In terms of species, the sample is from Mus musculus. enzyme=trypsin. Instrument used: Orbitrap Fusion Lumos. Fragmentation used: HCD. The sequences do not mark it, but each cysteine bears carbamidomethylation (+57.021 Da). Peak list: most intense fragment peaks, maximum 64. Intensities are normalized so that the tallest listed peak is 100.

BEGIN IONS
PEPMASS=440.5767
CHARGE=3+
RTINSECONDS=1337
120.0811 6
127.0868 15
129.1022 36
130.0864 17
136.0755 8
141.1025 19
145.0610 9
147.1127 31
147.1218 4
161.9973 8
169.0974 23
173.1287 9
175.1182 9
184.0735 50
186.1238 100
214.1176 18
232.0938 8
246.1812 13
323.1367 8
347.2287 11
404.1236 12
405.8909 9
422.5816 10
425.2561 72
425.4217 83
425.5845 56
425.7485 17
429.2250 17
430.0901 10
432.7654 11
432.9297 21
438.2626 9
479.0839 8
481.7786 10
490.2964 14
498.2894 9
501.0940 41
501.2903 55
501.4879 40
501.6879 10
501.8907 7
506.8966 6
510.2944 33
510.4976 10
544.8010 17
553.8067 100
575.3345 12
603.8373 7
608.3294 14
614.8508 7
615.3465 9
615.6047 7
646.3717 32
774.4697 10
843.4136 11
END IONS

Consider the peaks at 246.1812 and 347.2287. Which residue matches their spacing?
The residue mass of threonine (T) is 101.0477, which matches the gap of 101.0475.

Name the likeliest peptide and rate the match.
1. NVSGSTKAEVTVK 0.99

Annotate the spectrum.
y1-H2O at 129.1022, y1-NH3 at 130.0864, y1 at 147.1127, a2 at 186.1238, b2 at 214.1176, int. SGS at 232.0938, y2 at 246.1812, y3 at 347.2287, y8++ at 438.2626, y9++ at 481.7786, y10-H2O++ at 501.2903, y10++ at 510.2944, y11-H2O++ at 544.8010, y11++ at 553.8067, y5 at 575.3345, y6 at 646.3717, y7 at 774.4697

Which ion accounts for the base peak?
Ion a2 is the peak at m/z 186.1238: the first 2 residues (NV), charge 1+, minus CO.

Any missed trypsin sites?
The chain stayed uncut after K7, which makes 1.

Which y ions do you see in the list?
y1, y2, y3, y5, y6, y7, y8, y9, y10 and y11.

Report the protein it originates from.
Titin (Ttn, A2ASS6), residues 29824 to 29836.